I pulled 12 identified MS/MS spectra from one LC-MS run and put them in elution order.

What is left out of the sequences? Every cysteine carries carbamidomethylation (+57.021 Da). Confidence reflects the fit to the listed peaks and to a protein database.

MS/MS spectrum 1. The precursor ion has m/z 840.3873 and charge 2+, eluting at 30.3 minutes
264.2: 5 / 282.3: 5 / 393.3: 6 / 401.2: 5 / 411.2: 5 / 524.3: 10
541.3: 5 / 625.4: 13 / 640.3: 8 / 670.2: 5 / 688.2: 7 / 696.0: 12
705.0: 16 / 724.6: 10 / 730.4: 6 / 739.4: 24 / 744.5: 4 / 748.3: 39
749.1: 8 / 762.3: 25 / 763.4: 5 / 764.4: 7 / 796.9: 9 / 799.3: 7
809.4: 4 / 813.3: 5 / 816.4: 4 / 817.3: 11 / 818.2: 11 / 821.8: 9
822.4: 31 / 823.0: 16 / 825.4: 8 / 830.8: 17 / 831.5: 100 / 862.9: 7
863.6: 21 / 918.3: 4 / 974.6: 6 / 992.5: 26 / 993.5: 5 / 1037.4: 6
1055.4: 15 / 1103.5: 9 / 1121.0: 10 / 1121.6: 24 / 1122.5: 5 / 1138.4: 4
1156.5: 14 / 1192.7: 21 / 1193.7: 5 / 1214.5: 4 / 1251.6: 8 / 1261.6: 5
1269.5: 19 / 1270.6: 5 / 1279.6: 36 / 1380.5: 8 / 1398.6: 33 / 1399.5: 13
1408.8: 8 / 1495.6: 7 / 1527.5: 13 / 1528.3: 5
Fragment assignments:
m/z 282.3: y2+ +EK(+6.02)
m/z 411.2: y3+ +E
m/z 524.3: y4+ +L
m/z 625.4: y5+ +T
m/z 762.3: y6+ +H
m/z 863.6: y7+ +T
m/z 992.5: y8+ +E
m/z 1121.6: y9+ +E
m/z 1192.7: y10+ +A
m/z 1279.6: y11+ +S
m/z 640.3: y11++
m/z 705.0: y12++ +E
m/z 1495.6: y13+ +S
m/z 748.3: y13++
m/z 796.9: y14++ +P
m/z 401.2: b4+
m/z 688.2: b7+ +SAE
m/z 817.3: b8+ +E
m/z 918.3: b9+ +T
m/z 1055.4: b10+ +H
m/z 1156.5: b11+ +T
m/z 1269.5: b12+ +L
m/z 1398.6: b13+ +E
m/z 1527.5: b14+ +E
m/z 764.4: b14++
m/z 264.2: y2-H2O+
m/z 393.3: y3-H2O+
m/z 744.5: y6-H2O+
m/z 974.6: y8-H2O+
m/z 1103.5: y9-H2O+
m/z 1261.6: y11-H2O+
m/z 696.0: y12-H2O++
m/z 739.4: y13-H2O++
m/z 541.3: b6-H2O+
m/z 670.2: b7-H2O+
m/z 799.3: b8-H2O+
m/z 1037.4: b10-H2O+
m/z 1138.4: b11-H2O+
m/z 1251.6: b12-H2O+
m/z 1380.5: b13-H2O+
m/z 831.5: prec-H2O++
m/z 763.4: y6+ 13C
m/z 993.5: y8+ 13C
m/z 1122.5: y9+ 13C
m/z 1193.7: y10+ 13C
m/z 1270.6: b12+ 13C
m/z 1399.5: b13+ 13C
m/z 1528.3: b14+ 13C
Match: SPSESAEETHTLEEK(+6.02)
Estimated probability: 99%
PTMs: a heavy SILAC label on K15 | Molecular formula: C62[13C]6H108N18O31 | Share of listed intensity explained: 80% | Source protein: Ran-binding protein 3 (Ranbp3, Q9CT10)

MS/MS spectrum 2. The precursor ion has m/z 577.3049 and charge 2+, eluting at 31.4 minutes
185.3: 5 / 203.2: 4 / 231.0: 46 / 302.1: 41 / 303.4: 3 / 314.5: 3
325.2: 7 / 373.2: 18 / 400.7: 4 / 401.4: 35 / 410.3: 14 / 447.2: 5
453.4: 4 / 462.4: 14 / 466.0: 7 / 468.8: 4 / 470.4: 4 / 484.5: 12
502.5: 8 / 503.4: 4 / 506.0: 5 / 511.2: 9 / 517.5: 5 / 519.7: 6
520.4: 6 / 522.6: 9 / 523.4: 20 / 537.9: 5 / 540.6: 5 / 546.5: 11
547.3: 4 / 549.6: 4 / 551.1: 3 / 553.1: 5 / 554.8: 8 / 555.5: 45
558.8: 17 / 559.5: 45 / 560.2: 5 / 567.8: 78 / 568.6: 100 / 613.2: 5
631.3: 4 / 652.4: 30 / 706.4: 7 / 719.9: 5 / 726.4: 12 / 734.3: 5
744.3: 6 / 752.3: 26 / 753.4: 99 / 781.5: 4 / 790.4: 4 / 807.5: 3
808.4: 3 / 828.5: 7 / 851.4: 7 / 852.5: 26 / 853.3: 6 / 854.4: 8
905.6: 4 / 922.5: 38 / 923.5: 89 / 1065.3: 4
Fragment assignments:
m/z 410.3: y3+ +QEK(+6.02)
m/z 523.4: y4+ +I
m/z 652.4: y5+ +E
m/z 753.4: y6+ +T
m/z 852.5: y7+ +V
m/z 923.5: y8+ +A
m/z 462.4: y8++
m/z 231.0: b2+ +TE
m/z 302.1: b3+ +A
m/z 401.4: b4+ +V
m/z 631.3: b6+ +TE
m/z 744.3: b7+ +I
m/z 905.6: y8-H2O+
m/z 484.5: b5-H2O+
m/z 726.4: b7-H2O+
m/z 854.4: b8-H2O+
m/z 203.2: a2+
m/z 373.2: a4+
m/z 568.6: prec-H2O++
m/z 853.3: y7+ 13C
Match: TEAVTEIQEK(+6.02)
Estimated probability: 99%
PTMs: a heavy SILAC label on K10 | Molecular formula: C42[13C]6H82N12O20 | Share of listed intensity explained: 57% | Source protein: Nucleolar RNA helicase 2 (Ddx21, Q9JIK5)

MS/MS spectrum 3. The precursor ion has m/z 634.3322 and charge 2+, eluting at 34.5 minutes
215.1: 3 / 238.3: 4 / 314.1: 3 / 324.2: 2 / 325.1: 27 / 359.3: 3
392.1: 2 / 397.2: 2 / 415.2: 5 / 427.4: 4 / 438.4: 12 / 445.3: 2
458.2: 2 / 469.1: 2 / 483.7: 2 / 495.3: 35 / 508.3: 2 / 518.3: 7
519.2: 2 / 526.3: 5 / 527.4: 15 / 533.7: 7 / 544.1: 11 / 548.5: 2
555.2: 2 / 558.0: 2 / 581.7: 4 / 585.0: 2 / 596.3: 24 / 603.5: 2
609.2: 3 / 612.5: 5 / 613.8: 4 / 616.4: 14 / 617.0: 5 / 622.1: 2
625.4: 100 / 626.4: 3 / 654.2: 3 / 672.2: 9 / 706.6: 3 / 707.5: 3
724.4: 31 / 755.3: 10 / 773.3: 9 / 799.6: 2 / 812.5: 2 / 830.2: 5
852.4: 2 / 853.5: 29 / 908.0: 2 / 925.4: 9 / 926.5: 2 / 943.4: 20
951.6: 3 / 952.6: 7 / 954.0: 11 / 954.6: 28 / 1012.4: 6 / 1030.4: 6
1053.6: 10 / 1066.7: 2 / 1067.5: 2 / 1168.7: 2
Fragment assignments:
m/z 238.3: y2+ +GR(+6.02)
m/z 325.1: y3+ +S
m/z 438.4: y4+ +L
m/z 495.3: y5+ +G
m/z 596.3: y6+ +T
m/z 724.4: y7+ +Q
m/z 853.5: y8+ +E
m/z 427.4: y8++
m/z 954.6: y9+ +T
m/z 1053.6: y10+ +V
m/z 527.4: y10++
m/z 585.0: y11++ +D
m/z 215.1: b2+ +VD
m/z 314.1: b3+ +V
m/z 415.2: b4+ +T
m/z 544.1: b5+ +E
m/z 672.2: b6+ +Q
m/z 773.3: b7+ +T
m/z 830.2: b8+ +G
m/z 943.4: b9+ +L
m/z 1030.4: b10+ +S
m/z 526.3: b5-H2O+
m/z 654.2: b6-H2O+
m/z 755.3: b7-H2O+
m/z 812.5: b8-H2O+
m/z 925.4: b9-H2O+
m/z 1012.4: b10-H2O+
m/z 625.4: prec-H2O++
Match: VDVTEQTGLSGR(+6.02)
Estimated probability: 99%
PTMs: a heavy SILAC label on R12 | Molecular formula: C45[13C]6H88N16O21 | Share of listed intensity explained: 78% | Source protein: Thioredoxin-related transmembrane protein 1 (Tmx1, Q8VBT0)

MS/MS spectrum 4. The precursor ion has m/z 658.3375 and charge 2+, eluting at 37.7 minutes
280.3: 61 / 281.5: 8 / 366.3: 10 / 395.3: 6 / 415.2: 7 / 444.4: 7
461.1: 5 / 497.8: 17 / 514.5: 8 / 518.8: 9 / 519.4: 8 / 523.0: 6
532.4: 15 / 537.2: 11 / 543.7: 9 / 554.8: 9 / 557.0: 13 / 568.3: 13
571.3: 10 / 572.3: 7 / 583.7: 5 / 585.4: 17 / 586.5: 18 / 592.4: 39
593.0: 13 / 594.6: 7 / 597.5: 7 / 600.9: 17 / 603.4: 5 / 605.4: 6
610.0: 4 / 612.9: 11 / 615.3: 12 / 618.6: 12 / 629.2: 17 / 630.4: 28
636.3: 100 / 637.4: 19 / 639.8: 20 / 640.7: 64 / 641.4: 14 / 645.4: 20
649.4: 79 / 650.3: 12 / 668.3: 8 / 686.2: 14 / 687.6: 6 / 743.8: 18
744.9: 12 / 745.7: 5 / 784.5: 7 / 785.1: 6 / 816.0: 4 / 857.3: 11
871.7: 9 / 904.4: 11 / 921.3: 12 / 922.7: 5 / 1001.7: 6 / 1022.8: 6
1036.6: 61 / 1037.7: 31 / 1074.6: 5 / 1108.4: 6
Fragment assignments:
m/z 280.3: y2+ +VR(+6.02)
m/z 395.3: y3+ +D
m/z 532.4: y4+ +H
m/z 645.4: y5+ +L
m/z 1001.7: y8+ +EQV
m/z 600.9: y10++ +QA
m/z 444.4: b4+
m/z 784.5: b7+ +QVL
m/z 1036.6: b9+ +HD
m/z 904.4: b8-NH3+
m/z 649.4: prec-H2O++
m/z 1037.7: b9+ 13C
Match: DQAEQVLHDVR(+6.02)
Estimated probability: 99%
PTMs: a heavy SILAC label on R11 | Molecular formula: C48[13C]6H88N18O20 | Share of listed intensity explained: 31% | Source protein: Trifunctional purine biosynthetic protein adenosine-3 (Gart, Q64737)

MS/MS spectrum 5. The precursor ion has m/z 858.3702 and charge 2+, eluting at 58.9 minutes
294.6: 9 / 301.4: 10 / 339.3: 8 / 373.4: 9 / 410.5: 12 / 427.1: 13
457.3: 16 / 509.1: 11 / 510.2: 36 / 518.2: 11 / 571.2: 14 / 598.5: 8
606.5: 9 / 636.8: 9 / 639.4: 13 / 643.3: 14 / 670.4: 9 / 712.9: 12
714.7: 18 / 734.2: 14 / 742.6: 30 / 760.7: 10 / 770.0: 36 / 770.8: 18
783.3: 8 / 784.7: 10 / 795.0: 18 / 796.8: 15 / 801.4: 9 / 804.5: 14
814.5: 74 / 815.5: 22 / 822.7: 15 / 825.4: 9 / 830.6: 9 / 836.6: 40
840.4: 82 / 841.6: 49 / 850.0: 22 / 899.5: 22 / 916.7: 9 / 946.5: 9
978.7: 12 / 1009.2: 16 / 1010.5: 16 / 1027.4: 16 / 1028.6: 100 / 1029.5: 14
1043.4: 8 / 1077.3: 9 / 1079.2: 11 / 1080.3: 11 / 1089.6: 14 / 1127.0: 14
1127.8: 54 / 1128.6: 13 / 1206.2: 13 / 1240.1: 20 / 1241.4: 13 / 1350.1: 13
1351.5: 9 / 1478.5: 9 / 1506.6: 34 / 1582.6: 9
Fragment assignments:
m/z 373.4: y3+ +YGK(+6.02)
m/z 510.2: y4+ +H
m/z 639.4: y5+ +E
m/z 899.5: y7+ +EM
m/z 1028.6: y8+ +E
m/z 1127.8: y9+ +V
m/z 946.5: b8+
m/z 1077.3: b9+ +M
m/z 1506.6: b12+ +EHY
m/z 1010.5: y8-H2O+
m/z 571.2: b5-H2O+
m/z 670.4: b6-H2O+
m/z 1029.5: y8+ 13C
m/z 1128.6: y9+ 13C
Match: ACDELVEEMEHYGK(+6.02)
Estimated probability: 99%
PTMs: a heavy SILAC label on K14 | Molecular formula: C65[13C]6H108N18O27S2 | Share of listed intensity explained: 29% | Source protein: Procollagen-lysine,2-oxoglutarate 5-dioxygenase 2 (Plod2, Q9R0B9)

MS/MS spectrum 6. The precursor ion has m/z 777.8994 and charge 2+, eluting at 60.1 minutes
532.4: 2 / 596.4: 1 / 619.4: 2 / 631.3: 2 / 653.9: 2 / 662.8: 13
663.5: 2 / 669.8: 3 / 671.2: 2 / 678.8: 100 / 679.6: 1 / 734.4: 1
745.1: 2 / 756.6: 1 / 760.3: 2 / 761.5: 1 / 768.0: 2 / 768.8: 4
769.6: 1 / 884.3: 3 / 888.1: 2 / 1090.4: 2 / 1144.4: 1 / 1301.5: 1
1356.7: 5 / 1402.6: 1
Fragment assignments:
m/z 884.3: y8+
m/z 1356.7: y12+
m/z 678.8: y12++
m/z 671.2: b6+
m/z 1301.5: b12+
m/z 1402.6: b13+ +T
m/z 669.8: y12-H2O++
m/z 768.8: prec-H2O++
Match: VVPDFICQGGDITK(+6.02)
Estimated probability: 90%
PTMs: a heavy SILAC label on K14 | Molecular formula: C62[13C]6H109N17O22S | Share of listed intensity explained: 75% | Source protein: E3 SUMO-protein ligase RanBP2 (Ranbp2, Q9ERU9)

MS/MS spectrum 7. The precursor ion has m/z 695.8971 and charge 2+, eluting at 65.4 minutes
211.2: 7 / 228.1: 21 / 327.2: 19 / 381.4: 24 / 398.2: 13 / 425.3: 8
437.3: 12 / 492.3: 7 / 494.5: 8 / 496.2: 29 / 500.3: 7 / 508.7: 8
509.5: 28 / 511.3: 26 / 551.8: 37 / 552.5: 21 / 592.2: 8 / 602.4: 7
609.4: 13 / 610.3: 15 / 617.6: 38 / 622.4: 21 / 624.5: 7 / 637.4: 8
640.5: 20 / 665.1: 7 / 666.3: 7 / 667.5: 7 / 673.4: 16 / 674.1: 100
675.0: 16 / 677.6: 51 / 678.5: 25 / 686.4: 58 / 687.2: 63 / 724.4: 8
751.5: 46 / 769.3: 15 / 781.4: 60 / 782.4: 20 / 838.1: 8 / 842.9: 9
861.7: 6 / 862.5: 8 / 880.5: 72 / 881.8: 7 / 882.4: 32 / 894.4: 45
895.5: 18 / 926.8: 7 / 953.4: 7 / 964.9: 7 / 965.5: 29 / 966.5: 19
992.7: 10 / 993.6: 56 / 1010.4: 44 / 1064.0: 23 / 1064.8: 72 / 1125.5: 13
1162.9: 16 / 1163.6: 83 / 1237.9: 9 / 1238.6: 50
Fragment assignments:
m/z 381.4: y3+ +DLK(+6.02)
m/z 509.5: y4+ +Q
m/z 622.4: y5+ +L
m/z 751.5: y6+ +E
m/z 880.5: y7+ +E
m/z 993.6: y8+ +L
m/z 1064.8: y9+ +A
m/z 1163.6: y10+ +V
m/z 228.1: b2+ +VQ
m/z 327.2: b3+ +V
m/z 398.2: b4+ +A
m/z 511.3: b5+ +L
m/z 640.5: b6+ +E
m/z 769.3: b7+ +E
m/z 882.4: b8+ +L
m/z 1010.4: b9+ +Q
m/z 1125.5: b10+ +D
m/z 1238.6: b11+ +L
m/z 492.3: y4-NH3+
m/z 862.5: y7-H2O+
m/z 211.2: b2-NH3+
m/z 494.5: b5-NH3+
m/z 687.2: prec-H2O++
Match: VQVALEELQDLK(+6.02)
Estimated probability: 99%
PTMs: a heavy SILAC label on K12 | Molecular formula: C55[13C]6H105N15O21 | Share of listed intensity explained: 48% | Source protein: Cytoplasmic dynein 1 heavy chain 1 (Dync1h1, Q9JHU4)

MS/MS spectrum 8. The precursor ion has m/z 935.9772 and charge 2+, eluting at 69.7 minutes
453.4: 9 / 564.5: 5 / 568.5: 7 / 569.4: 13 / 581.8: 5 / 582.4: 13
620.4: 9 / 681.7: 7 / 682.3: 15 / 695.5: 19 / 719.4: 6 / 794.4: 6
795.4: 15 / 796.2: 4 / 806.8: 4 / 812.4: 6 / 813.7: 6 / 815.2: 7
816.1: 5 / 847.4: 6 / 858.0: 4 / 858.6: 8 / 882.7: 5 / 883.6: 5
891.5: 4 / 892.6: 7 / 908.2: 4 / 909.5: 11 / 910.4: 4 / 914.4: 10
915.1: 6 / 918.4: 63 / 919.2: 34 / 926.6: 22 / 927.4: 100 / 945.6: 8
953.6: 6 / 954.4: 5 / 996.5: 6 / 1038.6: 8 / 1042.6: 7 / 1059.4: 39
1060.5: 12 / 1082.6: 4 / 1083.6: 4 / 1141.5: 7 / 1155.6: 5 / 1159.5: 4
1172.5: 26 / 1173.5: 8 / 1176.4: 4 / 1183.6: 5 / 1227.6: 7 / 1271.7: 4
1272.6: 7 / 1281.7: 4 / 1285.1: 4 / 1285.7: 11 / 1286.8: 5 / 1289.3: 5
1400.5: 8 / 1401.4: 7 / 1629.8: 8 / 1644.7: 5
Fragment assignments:
m/z 582.4: y5+
m/z 695.5: y6+ +I
m/z 858.6: y7+ +Y
m/z 945.6: y8+ +S
m/z 1059.4: y9+ +N
m/z 1172.5: y10+ +L
m/z 1285.7: y11+ +L
m/z 1629.8: y14+ +TQD
m/z 812.4: b7+
m/z 926.6: b8+ +N
m/z 564.5: y5-H2O+
m/z 1042.6: y9-NH3+
m/z 1155.6: y10-NH3+
m/z 568.5: b5-H2O+
m/z 569.4: b5-NH3+
m/z 681.7: b6-H2O+
m/z 682.3: b6-NH3+
m/z 794.4: b7-H2O+
m/z 795.4: b7-NH3+
m/z 909.5: b8-NH3+
m/z 996.5: b9-NH3+
m/z 1159.5: b10-NH3+
m/z 1271.7: b11-H2O+
m/z 453.4: y4+ or b4-H2O+
m/z 1400.5: y12+ or b12-H2O+
m/z 927.4: prec-H2O++
m/z 796.2: b7-NH3+ 13C
m/z 910.4: b8-NH3+ 13C
m/z 1060.5: y9+ 13C
m/z 1173.5: y10+ 13C
m/z 1286.8: y11+ 13C
Match: QLTQDLLNSYIENEGK(+6.02)
Estimated probability: 99%
PTMs: a heavy SILAC label on K16 | Molecular formula: C74[13C]6H129N21O30 | Share of listed intensity explained: 60% | Source protein: Heat shock 70 kDa protein 4L (Hspa4l, P48722)

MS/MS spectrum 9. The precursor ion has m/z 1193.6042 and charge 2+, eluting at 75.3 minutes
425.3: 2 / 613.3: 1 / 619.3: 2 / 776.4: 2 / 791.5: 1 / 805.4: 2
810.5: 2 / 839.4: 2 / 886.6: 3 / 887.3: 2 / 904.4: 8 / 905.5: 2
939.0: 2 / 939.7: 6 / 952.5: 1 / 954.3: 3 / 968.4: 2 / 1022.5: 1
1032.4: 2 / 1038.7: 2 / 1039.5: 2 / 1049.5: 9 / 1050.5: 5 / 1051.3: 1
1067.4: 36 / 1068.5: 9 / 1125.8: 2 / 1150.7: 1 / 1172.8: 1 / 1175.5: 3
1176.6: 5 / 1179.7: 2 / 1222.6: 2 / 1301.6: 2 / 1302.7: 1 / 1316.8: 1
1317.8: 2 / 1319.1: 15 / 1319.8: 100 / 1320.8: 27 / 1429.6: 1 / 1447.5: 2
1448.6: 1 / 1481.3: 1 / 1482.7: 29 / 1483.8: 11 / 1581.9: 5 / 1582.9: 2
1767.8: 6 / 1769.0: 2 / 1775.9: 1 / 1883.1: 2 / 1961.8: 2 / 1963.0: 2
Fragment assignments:
m/z 810.5: y7+
m/z 1038.7: y9+ +VE
m/z 1125.8: y10+ +S
m/z 1222.6: y11+ +P
m/z 1319.8: y12+ +P
m/z 1482.7: y13+ +Y
m/z 1581.9: y14+ +V
m/z 1767.8: y16+ +GE
m/z 1883.1: y17+ +D
m/z 805.4: b7+
m/z 904.4: b8+ +V
m/z 1067.4: b9+ +Y
m/z 1447.5: b13+
m/z 1961.8: b18+
m/z 1301.6: y12-H2O+
m/z 886.6: b8-H2O+
m/z 1049.5: b9-H2O+
m/z 905.5: b8+ 13C
m/z 1068.5: b9+ 13C
m/z 1320.8: y12+ 13C
m/z 1448.6: b13+ 13C
m/z 1483.8: y13+ 13C
m/z 1582.9: y14+ 13C
m/z 1963.0: b18+ 13C
Match: YQVLDGEVYPPSVEQASVLMR(+6.02)
Estimated probability: 99%
PTMs: a heavy SILAC label on R21 | Molecular formula: C100[13C]6H166N26O34S | Share of listed intensity explained: 79% | Source protein: Prostaglandin G/H synthase 1 (Ptgs1, P22437)

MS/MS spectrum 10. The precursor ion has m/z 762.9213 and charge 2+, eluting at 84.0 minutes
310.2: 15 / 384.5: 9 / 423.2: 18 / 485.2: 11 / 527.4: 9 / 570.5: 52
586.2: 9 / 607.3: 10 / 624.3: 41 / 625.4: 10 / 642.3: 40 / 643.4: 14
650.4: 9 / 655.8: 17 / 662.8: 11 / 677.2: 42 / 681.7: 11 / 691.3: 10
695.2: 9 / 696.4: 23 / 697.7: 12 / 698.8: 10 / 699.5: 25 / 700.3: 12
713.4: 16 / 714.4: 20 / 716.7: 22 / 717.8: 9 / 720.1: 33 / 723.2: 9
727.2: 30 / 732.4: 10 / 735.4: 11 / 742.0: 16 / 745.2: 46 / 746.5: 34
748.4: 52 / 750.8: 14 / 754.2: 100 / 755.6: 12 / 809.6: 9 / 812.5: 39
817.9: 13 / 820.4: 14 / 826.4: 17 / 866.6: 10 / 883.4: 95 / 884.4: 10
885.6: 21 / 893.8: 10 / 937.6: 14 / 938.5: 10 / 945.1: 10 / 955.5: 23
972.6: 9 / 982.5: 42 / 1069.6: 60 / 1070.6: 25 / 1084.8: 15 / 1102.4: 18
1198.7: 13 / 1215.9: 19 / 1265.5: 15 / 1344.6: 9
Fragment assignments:
m/z 310.2: y2+ +ER(+6.02)
m/z 423.2: y3+ +L
m/z 570.5: y4+ +F
m/z 699.5: y5+ +E
m/z 812.5: y6+ +L
m/z 883.4: y7+ +A
m/z 982.5: y8+ +V
m/z 1069.6: y9+ +S
m/z 642.3: b6+
m/z 713.4: b7+ +A
m/z 826.4: b8+ +L
m/z 955.5: b9+ +E
m/z 1102.4: b10+ +F
m/z 1344.6: b12+ +LE
m/z 624.3: b6-H2O+
m/z 695.2: b7-H2O+
m/z 696.4: b7-NH3+
m/z 1198.7: b11-NH3+
m/z 754.2: prec-H2O++
m/z 625.4: b6-H2O+ 13C
m/z 643.4: b6+ 13C
m/z 700.3: y5+ 13C
m/z 884.4: y7+ 13C
m/z 1070.6: y9+ 13C
Match: LENVSVALEFLER(+6.02)
Estimated probability: 99%
PTMs: a heavy SILAC label on R13 | Molecular formula: C62[13C]6H111N17O22 | Share of listed intensity explained: 52% | Source protein: Filamin-C (Flnc, Q8VHX6)

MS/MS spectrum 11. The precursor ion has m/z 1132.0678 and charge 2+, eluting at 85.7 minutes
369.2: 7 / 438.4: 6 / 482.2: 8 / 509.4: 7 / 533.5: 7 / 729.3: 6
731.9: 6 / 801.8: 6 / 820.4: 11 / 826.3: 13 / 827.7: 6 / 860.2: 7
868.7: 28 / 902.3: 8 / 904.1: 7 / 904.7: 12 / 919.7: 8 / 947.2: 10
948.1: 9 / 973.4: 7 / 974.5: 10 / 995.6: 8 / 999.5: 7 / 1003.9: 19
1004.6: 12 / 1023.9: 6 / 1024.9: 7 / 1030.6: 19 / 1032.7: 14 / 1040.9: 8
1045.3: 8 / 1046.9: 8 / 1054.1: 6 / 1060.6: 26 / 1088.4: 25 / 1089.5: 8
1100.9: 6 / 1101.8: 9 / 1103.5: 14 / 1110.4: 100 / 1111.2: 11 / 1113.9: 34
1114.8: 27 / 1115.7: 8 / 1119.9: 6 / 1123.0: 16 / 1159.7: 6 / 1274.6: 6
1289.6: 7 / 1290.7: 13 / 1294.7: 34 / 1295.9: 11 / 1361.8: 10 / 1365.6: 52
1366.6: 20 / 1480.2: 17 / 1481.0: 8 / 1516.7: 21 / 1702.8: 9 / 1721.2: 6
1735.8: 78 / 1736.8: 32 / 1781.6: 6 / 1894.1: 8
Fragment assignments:
m/z 826.3: y8+
m/z 973.4: y9+ +F
m/z 1030.6: y10+ +G
m/z 1159.7: y11+ +E
m/z 1274.6: y12+ +D
m/z 1516.7: y14+ +LE
m/z 1702.8: y15+ +W
m/z 902.3: y16++ +T
m/z 860.2: b8+
m/z 1290.7: b12+
m/z 729.3: b7-H2O+
m/z 533.5: a6+
m/z 1123.0: prec-H2O++
Match: LSATSTWLEDEGFGATTVMLK(+6.02)
Estimated probability: 90%
PTMs: a heavy SILAC label on K21 | Molecular formula: C94[13C]6H157N23O34S | Share of listed intensity explained: 14% | Source protein: Hypoxia up-regulated protein 1 (Hyou1, Q9JKR6)

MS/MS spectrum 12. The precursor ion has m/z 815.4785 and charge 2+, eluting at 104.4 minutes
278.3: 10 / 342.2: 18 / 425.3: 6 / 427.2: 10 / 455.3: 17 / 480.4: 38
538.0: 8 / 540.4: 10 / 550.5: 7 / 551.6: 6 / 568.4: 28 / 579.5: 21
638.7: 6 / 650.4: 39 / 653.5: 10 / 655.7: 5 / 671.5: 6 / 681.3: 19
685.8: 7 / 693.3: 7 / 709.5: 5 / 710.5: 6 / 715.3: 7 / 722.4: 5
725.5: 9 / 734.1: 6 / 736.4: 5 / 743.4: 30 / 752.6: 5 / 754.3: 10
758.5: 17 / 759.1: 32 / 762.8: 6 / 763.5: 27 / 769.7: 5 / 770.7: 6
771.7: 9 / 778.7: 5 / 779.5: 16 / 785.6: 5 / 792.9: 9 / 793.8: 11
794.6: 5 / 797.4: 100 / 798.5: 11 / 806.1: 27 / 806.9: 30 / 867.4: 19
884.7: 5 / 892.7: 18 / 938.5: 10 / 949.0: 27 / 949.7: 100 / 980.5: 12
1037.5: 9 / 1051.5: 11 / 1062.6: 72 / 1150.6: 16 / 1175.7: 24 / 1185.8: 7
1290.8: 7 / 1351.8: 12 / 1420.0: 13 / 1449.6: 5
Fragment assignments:
m/z 480.4: y4+
m/z 579.5: y5+ +V
m/z 650.4: y6+ +A
m/z 763.5: y7+ +I
m/z 892.7: y8+ +E
m/z 949.7: y9+ +G
m/z 1062.6: y10+ +L
m/z 1175.7: y11+ +I
m/z 1290.8: y12+ +D
m/z 1420.0: y13+ +E
m/z 759.1: y14++ +P
m/z 455.3: b4+
m/z 568.4: b5+ +I
m/z 681.3: b6+ +L
m/z 867.4: b8+ +GE
m/z 980.5: b9+ +I
m/z 1051.5: b10+ +A
m/z 1150.6: b11+ +V
m/z 427.2: a4+
m/z 540.4: a5+
m/z 653.5: a6+
m/z 806.9: prec-H2O++
Match: IPEDILGEIAVSIVR(+6.02)
Estimated probability: 99%
PTMs: a heavy SILAC label on R15 | Molecular formula: C67[13C]6H126N18O23 | Share of listed intensity explained: 54% | Source protein: Dual specificity mitogen-activated protein kinase kinase 3 (Map2k3, O09110)

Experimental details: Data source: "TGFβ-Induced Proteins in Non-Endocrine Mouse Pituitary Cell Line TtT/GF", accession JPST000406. The sample originates from Mus musculus. TtT/GF cells SILAC-labelled (light Arg/Lys vs 13C6 Arg/Lys); vehicle (light) mixed with TGFβ or SB431542 (heavy) samples; proteins fractionated into about 24 fractions; LC-MS/MS on LTQ Orbitrap. Conditions of this sample: strain: TtT/GF; material: cultured cells; silac mix: vehicle (light) and SB431542 TGFβ receptor I inhibitor (heavy); fraction: fraction 2. Digestion: trypsin. Instrument = LTQ Orbitrap. Fragment tolerance: 0.5 m/z.